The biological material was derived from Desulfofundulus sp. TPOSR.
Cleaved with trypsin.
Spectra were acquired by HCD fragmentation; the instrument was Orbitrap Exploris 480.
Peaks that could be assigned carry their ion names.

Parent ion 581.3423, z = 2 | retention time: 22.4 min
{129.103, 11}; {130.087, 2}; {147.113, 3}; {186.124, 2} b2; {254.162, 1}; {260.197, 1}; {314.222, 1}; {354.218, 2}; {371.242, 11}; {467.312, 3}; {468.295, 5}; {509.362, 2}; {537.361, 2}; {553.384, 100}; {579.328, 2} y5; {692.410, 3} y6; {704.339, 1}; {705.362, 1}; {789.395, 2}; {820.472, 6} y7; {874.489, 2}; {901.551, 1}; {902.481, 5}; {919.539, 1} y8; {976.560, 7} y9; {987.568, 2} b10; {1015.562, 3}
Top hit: GKGVQLFLGSR (prob. 90%)
Modified residues: none
Molecular formula: C52H88N16O14
Calculated mass: 1160.6666 Da
Intensity explained: 12%
Cleavages seen: 6 of 10
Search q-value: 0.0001
Observed mass: 1160.670 Da
Stretches of unproven order: G1-K2, F7-S10